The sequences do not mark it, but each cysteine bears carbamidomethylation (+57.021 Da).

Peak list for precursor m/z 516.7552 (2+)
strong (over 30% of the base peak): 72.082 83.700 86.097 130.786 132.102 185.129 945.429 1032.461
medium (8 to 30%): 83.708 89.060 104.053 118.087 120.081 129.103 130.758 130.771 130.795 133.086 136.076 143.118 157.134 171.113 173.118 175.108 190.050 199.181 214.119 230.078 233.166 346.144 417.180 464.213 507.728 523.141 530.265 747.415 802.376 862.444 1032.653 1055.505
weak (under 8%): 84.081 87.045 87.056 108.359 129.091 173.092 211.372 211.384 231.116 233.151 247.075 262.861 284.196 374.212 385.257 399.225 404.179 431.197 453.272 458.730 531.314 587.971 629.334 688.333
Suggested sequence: ALVDMVNDGV
Certainty: confident
Mods: none; Explained intensity: 32%; Residues the ladder does not order: A1-L2, N7-D8
Labelled peaks: 72.082 -> imm(V) | 86.097 -> imm(L/I) | 87.056 -> imm(N) | 104.053 -> imm(M) | 118.087 -> y1 | 157.134 -> a2 | 175.108 -> y2 | 185.129 -> b2 | 284.196 -> b3 | 346.144 -> int(VDM) | 399.225 -> b4 | 404.179 -> y4 | 530.265 -> b5 | 629.334 -> b6

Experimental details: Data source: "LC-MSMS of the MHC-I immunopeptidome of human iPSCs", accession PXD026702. The sample comes from Homo sapiens. Sample conditions: strain: hiPSC22; material: cells; treatment: interferon gamma; dose: 40 ng/mL; time: 72 hours; extract: MHC class I immunoprecipitation (W6/32). Prep note: protease digestion skipped. The peptides were measured on Q Exactive HF.